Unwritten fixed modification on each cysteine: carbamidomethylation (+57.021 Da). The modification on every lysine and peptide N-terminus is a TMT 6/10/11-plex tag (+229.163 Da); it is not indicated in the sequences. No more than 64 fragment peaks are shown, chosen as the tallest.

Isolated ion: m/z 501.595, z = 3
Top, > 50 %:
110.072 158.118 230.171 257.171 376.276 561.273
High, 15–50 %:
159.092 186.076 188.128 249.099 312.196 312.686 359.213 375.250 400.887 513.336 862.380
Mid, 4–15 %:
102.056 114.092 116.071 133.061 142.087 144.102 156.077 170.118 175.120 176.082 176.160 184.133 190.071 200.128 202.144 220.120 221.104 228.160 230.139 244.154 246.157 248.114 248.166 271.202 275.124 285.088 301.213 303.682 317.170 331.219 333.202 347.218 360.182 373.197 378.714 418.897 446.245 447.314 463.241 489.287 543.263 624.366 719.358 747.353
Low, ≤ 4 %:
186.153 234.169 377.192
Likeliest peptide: ESDWN[Deamidated]QHK (high)
PTMs: deamidation on N5
Monoisotopic mass: 1501.7567 Da
Matched intensity: 56%
Backbone bonds with an ion: 7 of 7
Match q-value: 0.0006
Protein match: Myc box-dependent-interacting protein 1 (Bin1, O08539)
Stretches of unproven order: none
Interpreted peaks:
- 376.276: y1
- 561.273: b3
- 230.171: tag ion
- 257.171: y2^2
- 110.072: H immonium
- 513.336: y2
- 159.092: W immonium
- 312.686: y3-17^2
- 359.213: b1
- 862.380: b5
- 747.353: b4
- 446.245: b2
- 331.219: a1
- 102.056: E immonium
- 624.366: y3-17
- 463.241: y5-17^2
- 378.714: y4^2
- 543.263: b3-18
- 719.358: a4

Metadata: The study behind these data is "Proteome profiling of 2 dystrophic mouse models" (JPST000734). Biological source: Mus musculus. Experimental condition: strain: C57BL/6 background; material: tibialis anterior muscle; health: mixed: healthy and Duchenne muscular dystrophy models; time: 16 weeks of age; multiplexed genotypes: wild type, mdx, mdx52 (3 mice each); fraction: IEF fraction 39. Digestion protease: trypsin. Instrument = Q Exactive; fragmentation = HCD.